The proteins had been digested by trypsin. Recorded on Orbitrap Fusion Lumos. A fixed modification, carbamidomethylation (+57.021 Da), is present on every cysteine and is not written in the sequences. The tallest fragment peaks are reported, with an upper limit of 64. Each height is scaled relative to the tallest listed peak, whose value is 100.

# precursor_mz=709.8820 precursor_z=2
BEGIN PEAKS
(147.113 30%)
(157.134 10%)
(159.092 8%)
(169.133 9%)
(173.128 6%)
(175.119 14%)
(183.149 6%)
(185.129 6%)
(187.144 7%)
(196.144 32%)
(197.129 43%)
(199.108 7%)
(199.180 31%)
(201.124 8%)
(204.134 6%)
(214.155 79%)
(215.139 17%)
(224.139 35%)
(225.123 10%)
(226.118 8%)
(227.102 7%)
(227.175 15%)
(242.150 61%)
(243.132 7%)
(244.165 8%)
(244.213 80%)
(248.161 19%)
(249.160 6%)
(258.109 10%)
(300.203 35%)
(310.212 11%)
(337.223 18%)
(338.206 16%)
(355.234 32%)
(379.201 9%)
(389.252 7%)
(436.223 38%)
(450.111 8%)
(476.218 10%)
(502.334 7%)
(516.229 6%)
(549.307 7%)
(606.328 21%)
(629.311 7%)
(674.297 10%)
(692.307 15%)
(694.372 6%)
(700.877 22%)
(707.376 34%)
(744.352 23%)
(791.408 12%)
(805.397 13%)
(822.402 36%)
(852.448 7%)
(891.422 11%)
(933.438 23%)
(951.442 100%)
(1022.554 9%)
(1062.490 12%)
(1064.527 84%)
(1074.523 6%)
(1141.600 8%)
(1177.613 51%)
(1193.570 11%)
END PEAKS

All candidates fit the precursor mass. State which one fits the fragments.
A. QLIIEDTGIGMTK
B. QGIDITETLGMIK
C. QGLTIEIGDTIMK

Option A, QLIIEDTGIGMTK. b and y ion matches: 13 for A, 1 for B and 2 for C.

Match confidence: firm
Fragment ions: y1 = 147.11; int. LI-CO = 199.18; a2 = 214.16; int. IE-CO = 215.14; b2-H2O = 224.14; b2-NH3 = 225.12; int. LI = 227.18; b2 = 242.15; int. IE = 243.13; y2 = 248.16; b3-H2O = 337.22; b3-NH3 = 338.21; b3 = 355.23; y3 = 379.20; y4 = 436.22; y5 = 549.31; y6 = 606.33; b6-H2O = 694.37; prec-H2O++ = 700.88; y7 = 707.38; y8 = 822.40; b8-H2O = 852.45; y9-H2O = 933.44; y9 = 951.44; b10-H2O = 1022.55; y10 = 1064.53; y11 = 1177.61